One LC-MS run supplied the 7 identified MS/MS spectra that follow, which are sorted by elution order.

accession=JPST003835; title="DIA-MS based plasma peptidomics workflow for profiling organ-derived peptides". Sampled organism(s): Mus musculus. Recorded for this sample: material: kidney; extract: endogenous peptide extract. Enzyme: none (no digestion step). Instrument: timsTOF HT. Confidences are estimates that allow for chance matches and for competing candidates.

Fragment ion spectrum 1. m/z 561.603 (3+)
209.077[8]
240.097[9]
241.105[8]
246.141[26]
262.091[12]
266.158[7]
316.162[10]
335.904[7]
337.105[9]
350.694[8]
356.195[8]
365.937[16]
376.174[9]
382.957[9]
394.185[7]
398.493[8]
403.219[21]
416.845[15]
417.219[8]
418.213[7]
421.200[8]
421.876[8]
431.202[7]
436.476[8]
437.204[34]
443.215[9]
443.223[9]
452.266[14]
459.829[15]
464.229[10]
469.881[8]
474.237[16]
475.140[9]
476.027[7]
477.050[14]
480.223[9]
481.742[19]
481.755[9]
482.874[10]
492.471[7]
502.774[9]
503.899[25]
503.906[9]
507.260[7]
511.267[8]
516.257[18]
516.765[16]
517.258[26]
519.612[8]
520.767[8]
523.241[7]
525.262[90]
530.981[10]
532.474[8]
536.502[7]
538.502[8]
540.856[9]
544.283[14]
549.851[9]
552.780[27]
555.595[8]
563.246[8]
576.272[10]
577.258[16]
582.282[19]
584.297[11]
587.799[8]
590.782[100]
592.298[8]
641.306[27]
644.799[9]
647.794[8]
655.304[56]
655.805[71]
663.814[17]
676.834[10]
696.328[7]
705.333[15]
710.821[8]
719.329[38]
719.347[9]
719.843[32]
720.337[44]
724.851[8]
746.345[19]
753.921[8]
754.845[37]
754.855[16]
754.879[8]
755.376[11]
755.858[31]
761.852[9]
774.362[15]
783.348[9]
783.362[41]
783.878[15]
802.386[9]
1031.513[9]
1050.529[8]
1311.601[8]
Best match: HKHPEVSFSMEQAGV (99%)
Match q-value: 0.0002 | Protein match: Serine/threonine-protein kinase SIK3 (Sik3, Q6P4S6) | Measured neutral mass: 1681.787 Da
Identified fragments: 246.141 -> y(3), 266.158 -> b(2), 356.195 -> y(4)-H2O, 403.219 -> b(3), 481.742 -> b(8)²⁺, 516.257 -> b(9)-H2O²⁺, 525.262 -> b(9)²⁺, 555.595 -> prec-H2O³⁺, 590.782 -> b(10)²⁺, 655.304 -> b(11)²⁺, 655.805 -> b(11)²⁺ iso1, 710.821 -> b(12)-NH3²⁺, 719.329 -> b(12)²⁺, 746.345 -> b(13)-NH3²⁺, 754.855 -> b(13)²⁺, 774.362 -> b(14)-H2O²⁺, 783.362 -> b(14)²⁺, 1031.513 -> b(9)-H2O

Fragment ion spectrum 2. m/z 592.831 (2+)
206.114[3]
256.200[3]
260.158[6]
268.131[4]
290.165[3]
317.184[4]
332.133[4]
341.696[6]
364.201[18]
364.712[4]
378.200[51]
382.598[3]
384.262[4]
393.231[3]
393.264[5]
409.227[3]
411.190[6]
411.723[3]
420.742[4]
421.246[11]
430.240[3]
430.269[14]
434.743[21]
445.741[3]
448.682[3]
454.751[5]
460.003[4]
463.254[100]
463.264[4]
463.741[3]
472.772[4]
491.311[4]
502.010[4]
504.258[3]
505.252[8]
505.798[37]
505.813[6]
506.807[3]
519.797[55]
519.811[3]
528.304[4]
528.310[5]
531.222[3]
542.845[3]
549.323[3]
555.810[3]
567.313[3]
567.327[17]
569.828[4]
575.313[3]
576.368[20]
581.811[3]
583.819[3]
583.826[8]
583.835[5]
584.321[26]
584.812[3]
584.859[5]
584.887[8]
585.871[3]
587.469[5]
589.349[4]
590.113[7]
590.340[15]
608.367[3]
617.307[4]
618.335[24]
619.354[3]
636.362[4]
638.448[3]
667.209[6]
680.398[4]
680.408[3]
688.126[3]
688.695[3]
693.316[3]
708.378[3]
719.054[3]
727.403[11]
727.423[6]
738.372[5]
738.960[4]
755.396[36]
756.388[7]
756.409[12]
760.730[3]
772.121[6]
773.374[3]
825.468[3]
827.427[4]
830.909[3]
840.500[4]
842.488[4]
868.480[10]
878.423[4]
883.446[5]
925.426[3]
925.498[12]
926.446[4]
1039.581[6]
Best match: GRYQIHLGLQ (99%)
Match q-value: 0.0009 | Protein match: Arylsulfatase B (Arsb, P50429) | Measured neutral mass: 1183.647 Da
Identified fragments: 260.158 -> y(2), 317.184 -> y(3), 378.200 -> b(6)²⁺, 430.269 -> y(4), 434.743 -> b(7)²⁺, 463.254 -> b(8)²⁺, 505.252 -> b(4), 519.797 -> b(9)²⁺, 555.810 -> y(9)-NH3²⁺, 567.327 -> y(5), 583.826 -> prec-H2O²⁺, 584.321 -> prec-NH3²⁺, 590.340 -> a(5), 618.335 -> b(5), 680.408 -> y(6), 727.403 -> a(6), 738.372 -> b(6)-NH3, 755.396 -> b(6), 868.480 -> b(7), 925.498 -> b(8)

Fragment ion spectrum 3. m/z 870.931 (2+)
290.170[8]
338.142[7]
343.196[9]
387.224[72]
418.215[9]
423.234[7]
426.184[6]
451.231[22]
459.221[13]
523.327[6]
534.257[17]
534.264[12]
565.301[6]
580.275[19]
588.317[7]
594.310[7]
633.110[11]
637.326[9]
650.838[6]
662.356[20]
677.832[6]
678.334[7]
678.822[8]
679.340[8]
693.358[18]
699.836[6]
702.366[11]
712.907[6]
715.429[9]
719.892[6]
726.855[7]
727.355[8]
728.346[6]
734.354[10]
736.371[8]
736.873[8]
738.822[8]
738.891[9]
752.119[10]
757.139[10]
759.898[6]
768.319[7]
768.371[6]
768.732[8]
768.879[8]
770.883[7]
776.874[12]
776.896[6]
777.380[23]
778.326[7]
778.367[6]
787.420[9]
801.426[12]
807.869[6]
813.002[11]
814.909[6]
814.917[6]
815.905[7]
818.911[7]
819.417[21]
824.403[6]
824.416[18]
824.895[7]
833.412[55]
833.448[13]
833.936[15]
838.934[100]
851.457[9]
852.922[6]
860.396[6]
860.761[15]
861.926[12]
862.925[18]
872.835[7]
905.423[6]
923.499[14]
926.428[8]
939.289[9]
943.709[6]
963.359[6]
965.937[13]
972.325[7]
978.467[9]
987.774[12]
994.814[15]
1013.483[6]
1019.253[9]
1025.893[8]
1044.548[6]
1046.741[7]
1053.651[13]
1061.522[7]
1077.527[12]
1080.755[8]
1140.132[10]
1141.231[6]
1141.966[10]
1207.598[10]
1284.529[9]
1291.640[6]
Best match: (ac)-ASHLELNNGTKM(ox)PTLG (99%)
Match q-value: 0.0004 | Protein match: Aldo-keto reductase family 1 member B1 (Akr1b1, P45376) | Measured neutral mass: 1739.847 Da
Identified fragments: 290.170 -> y(3), 338.142 -> b(3), 387.224 -> y(4), 423.234 -> a(4), 451.231 -> b(4), 459.221 -> y(9)-NH3²⁺, 534.257 -> y(5), 580.275 -> b(5), 662.356 -> y(6), 677.832 -> b(12)²⁺, 678.334 -> b(12)²⁺ iso1, 693.358 -> b(6), 702.366 -> y(13)²⁺, 738.891 -> y(14)-CH4SO²⁺, 768.371 -> b(14)-NH3²⁺, 768.879 -> b(14)-NH3²⁺ iso1, 770.883 -> y(14)²⁺, 776.874 -> b(14)²⁺, 777.380 -> b(14)²⁺ iso1, 824.416 -> b(15)-H2O²⁺, 824.895 -> b(15)-NH3²⁺, 833.412 -> b(15)²⁺, 838.934 -> prec-CH4SO²⁺, 861.926 -> prec-H2O²⁺, 978.467 -> b(9), 1207.598 -> b(11)

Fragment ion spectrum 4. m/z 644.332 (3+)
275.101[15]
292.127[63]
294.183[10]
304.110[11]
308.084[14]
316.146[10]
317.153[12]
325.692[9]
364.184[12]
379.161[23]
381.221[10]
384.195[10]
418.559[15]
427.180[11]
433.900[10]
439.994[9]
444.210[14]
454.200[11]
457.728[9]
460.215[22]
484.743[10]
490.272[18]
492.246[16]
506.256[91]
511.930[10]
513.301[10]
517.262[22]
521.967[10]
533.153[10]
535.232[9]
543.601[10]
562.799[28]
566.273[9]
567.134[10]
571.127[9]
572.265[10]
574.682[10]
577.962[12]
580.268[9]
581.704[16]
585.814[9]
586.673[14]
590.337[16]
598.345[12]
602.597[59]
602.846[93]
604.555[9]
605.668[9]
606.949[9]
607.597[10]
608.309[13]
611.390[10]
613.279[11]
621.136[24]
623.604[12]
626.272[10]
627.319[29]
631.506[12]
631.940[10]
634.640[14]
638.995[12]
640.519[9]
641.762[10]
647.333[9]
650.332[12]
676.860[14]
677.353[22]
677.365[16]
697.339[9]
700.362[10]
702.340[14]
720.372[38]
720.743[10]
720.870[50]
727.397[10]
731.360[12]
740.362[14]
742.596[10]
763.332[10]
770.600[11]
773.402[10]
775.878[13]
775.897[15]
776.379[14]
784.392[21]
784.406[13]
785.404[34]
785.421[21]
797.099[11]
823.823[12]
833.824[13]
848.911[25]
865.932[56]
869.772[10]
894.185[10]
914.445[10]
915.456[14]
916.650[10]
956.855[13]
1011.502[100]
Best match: TVYQSVELPETHQMLR (99%)
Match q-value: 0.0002 | Protein match: Short-chain specific acyl-CoA dehydrogenase, mitochondrial (Acads, Q07417) | Measured neutral mass: 1929.974 Da
Identified fragments: 364.184 -> b(3), 379.161 -> int YQS, 444.210 -> int QSVE, 457.728 -> y(7)²⁺, 492.246 -> b(4), 506.256 -> y(8)²⁺, 562.799 -> y(9)²⁺, 627.319 -> y(10)²⁺, 676.860 -> y(11)²⁺, 677.365 -> y(11)²⁺ iso1, 720.372 -> y(12)²⁺, 720.870 -> y(12)²⁺ iso1, 775.878 -> y(13)-NH3²⁺, 776.379 -> y(13)-NH3²⁺ iso1, 784.392 -> y(13)²⁺, 785.404 -> y(6), 865.932 -> y(14)²⁺, 914.445 -> y(7), 915.456 -> y(15)²⁺, 1011.502 -> y(8)

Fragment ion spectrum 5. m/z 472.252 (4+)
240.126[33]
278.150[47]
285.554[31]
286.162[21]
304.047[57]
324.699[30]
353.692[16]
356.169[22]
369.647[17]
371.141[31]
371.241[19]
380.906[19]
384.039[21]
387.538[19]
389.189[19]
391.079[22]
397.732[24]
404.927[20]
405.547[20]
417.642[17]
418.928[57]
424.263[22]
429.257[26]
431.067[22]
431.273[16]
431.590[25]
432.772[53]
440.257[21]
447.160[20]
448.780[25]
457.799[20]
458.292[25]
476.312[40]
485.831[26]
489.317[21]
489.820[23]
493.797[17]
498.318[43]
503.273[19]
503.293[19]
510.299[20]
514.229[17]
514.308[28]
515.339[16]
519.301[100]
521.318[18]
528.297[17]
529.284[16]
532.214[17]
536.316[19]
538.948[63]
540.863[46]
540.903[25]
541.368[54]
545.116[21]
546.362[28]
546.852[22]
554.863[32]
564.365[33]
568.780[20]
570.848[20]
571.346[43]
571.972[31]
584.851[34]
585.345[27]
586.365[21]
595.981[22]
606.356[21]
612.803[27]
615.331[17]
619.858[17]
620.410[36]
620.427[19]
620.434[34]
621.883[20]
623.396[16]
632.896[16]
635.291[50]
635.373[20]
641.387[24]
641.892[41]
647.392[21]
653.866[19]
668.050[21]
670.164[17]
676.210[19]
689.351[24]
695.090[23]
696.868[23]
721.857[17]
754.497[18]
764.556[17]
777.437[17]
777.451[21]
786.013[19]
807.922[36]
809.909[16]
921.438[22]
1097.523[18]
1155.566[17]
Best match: TAVPRYSMWFKQIMK (90%)
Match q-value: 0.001 | Protein match: Vitamin K-dependent protein Z (Proz, Q9CQW3) | Measured neutral mass: 1884.979 Da
Identified fragments: 278.150 -> y(2), 397.732 -> y(6)²⁺, 519.301 -> y(4), 538.948 -> y(12)³⁺, 571.972 -> y(13)³⁺, 647.392 -> y(5), 777.437 -> y(6)-NH3, 807.922 -> y(12)²⁺

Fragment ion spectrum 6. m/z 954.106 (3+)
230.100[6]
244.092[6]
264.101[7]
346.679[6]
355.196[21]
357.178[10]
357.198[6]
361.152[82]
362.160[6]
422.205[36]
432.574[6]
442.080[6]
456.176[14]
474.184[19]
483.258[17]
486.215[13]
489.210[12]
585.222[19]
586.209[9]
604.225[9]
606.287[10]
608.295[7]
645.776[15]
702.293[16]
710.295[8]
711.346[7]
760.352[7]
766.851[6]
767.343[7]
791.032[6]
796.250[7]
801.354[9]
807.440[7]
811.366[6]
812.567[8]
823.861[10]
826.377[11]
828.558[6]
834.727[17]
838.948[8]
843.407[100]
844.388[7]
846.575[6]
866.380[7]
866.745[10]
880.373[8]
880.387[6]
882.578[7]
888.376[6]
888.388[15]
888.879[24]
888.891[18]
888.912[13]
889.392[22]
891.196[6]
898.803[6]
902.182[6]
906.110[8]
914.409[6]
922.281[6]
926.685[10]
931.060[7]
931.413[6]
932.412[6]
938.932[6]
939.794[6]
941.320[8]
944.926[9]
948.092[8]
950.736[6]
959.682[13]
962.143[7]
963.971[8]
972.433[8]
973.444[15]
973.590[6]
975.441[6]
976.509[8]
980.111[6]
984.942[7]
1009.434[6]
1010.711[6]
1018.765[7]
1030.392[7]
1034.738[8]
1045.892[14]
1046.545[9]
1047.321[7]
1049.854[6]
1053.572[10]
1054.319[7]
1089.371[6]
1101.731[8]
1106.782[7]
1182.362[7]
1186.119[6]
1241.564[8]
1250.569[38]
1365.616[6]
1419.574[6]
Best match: (ac)-SQDTEVDMKDVELNELEPEKQPMN (99%)
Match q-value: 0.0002 | Protein match: Amino acid transporter heavy chain SLC3A2 (Slc3a2, P10852) | Measured neutral mass: 2859.296 Da
Identified fragments: 244.092 -> int QD, 264.101 -> y(2), 355.196 -> int PEK, 357.178 -> int ELN, 361.152 -> y(3), 422.205 -> y(7)²⁺, 456.176 -> b(4)-H2O, 474.184 -> b(4), 483.258 -> int PEKQ, 486.215 -> int ELNE, 489.210 -> y(4), 585.222 -> b(5)-H2O, 586.209 -> b(5)-NH3, 645.776 -> b(11)²⁺, 702.293 -> b(6), 710.295 -> b(12)²⁺, 711.346 -> int PEKQPM, 766.851 -> b(13)²⁺, 823.861 -> b(14)²⁺, 826.377 -> y(7)-NH3, 843.407 -> y(7), 888.388 -> b(15)²⁺, 888.891 -> b(15)²⁺ iso1, 889.392 -> b(15)²⁺ iso2, 944.926 -> b(16)²⁺, 948.092 -> prec-H2O³⁺, 972.433 -> y(8), 1009.434 -> b(17)²⁺, 1241.564 -> b(21)-H2O²⁺, 1250.569 -> b(21)²⁺, 1419.574 -> b(12)

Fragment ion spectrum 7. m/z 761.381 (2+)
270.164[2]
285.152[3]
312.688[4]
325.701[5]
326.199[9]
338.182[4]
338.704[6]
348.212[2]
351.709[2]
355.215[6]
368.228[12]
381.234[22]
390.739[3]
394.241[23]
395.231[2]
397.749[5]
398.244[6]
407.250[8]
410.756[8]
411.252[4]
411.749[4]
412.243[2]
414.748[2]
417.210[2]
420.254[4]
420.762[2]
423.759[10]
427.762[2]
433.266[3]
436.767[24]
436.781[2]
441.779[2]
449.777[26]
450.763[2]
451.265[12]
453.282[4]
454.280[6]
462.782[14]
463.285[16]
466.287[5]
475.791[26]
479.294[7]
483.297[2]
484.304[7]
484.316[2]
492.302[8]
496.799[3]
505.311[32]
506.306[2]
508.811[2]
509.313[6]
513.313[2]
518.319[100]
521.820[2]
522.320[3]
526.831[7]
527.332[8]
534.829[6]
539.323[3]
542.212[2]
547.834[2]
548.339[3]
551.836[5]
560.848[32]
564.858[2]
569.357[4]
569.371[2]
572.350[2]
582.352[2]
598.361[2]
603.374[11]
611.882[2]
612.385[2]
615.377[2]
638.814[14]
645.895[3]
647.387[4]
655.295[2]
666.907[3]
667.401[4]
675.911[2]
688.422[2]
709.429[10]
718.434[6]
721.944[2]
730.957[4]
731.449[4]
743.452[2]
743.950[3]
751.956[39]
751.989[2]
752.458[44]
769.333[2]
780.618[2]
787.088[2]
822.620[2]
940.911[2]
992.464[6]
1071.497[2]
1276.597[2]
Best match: HSILPVDDDINGLN (90%)
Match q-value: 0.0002 | Protein match: Isovaleryl-CoA dehydrogenase, mitochondrial (Ivd, Q9JHI5) | Measured neutral mass: 1520.747 Da
Identified fragments: 338.182 -> b(3), 417.210 -> y(4), 451.265 -> b(4), 638.814 -> b(12)²⁺, 647.387 -> b(6), 992.464 -> b(9), 1071.497 -> y(10), 1276.597 -> b(12)